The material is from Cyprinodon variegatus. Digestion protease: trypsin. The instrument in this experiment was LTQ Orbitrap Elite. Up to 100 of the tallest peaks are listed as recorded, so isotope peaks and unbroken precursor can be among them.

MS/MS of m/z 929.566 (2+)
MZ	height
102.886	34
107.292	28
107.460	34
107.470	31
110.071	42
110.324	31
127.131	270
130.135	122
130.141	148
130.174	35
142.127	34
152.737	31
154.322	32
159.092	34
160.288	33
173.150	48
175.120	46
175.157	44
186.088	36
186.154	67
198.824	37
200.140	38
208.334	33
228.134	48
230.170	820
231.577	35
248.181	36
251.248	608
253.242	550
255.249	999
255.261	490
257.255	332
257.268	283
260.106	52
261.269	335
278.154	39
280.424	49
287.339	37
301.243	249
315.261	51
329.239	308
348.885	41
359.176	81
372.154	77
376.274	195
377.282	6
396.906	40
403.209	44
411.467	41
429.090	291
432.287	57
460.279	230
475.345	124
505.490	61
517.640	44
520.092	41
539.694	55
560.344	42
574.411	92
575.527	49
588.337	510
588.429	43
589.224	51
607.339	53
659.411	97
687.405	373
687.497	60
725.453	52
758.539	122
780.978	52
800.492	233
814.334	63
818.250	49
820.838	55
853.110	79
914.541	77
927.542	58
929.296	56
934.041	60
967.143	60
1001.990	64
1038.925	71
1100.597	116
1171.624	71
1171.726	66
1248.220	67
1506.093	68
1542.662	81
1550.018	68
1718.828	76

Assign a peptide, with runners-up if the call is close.
(+229.16)-VMQVINADALVVK(+229.16)
Confidence: high, 99%

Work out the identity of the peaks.
376.274 y1+, 475.345 y2+, 574.411 y3+, 687.497 y4+, 758.539 y5+, 1171.726 y9+, 329.239 b1+, 460.279 b2+, 588.337 b3+, 687.405 b4+, 800.492 b5+, 914.541 b6+, 1100.597 b8+, 1171.624 b9+, 301.243 a1+, 432.287 a2+, 560.344 a3+, 659.411 a4+, 359.176 internal MQV, 372.154 internal NADA, 230.170 cleaved tag, 127.131 tag reporter, 130.135 tag reporter, 130.141 tag reporter

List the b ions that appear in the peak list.
b1, b2, b3, b4, b5, b6, b8 and b9.

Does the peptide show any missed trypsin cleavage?
No missed sites.

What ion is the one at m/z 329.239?
The ion b1+ accounts for m/z 329.239: the first residue (V), charge 1+.

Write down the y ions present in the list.
y1, y2, y3, y4, y5 and y9.